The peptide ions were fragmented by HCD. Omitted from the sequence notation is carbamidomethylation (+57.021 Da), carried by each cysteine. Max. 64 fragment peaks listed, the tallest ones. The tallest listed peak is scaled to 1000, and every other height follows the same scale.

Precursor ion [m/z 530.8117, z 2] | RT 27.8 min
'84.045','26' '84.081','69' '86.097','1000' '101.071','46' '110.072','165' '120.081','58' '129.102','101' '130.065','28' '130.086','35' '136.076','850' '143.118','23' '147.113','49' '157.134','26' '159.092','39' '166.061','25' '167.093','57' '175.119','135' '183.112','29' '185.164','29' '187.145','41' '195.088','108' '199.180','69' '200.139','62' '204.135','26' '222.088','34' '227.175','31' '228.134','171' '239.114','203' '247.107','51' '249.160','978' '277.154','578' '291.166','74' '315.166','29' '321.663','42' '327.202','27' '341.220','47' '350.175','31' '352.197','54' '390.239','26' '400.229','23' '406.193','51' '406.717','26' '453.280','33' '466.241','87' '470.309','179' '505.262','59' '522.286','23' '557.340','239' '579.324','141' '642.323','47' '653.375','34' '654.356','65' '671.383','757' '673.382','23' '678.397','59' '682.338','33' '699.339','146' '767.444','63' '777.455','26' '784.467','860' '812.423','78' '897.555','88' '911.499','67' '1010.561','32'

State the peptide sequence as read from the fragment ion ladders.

The precursor at m/z 530.8117 with charge 2+ has a neutral mass of 1059.609 Da.

Reading the y ions from the C-terminus, with water plus a proton (19.018) as the start:
y1 175.119: +156.101 = R
y? 470.309: +295.190 = unidentified residues
y? 557.340: +87.031 = S
y? 671.383: +114.043 = N
y? 784.467: +113.084 = L/I
y? 897.555: +113.088 = L/I
Between the last y ion and the whole peptide (MH+): 163.06 = Y

b fragments, read from the N-terminus, starting with one proton (1.007):
b2 277.154: +276.147 = a mass that would fit L/I + Y
b3 390.239: +113.085 = L/I

Reading, N- to C-terminus: YLLNS[295.190]R (unresolved stretches are given as masses). Any L could be I.

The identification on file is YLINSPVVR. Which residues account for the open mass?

- PVV: calculated 295.190, observed 295.190
Its calculated mass is 1059.608 Da, and the precursor gives 1059.609.

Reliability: almost certain, 99%
Ion assignments: 86.097 Imm-L/I; 136.076 Imm-Y; 175.119 y1; 199.180 internal LI-28; 200.139 internal IN-28; 227.175 internal LI; 228.134 internal IN; 249.160 a2; 277.154 b2; 315.166 internal INS; 341.220 internal LIN; 390.239 b3; 453.280 y4-17; 470.309 y4; 557.340 y5; 653.375 y6-18; 654.356 y6-17; 671.383 y6; 767.444 y7-17; 784.467 y7; 897.555 y8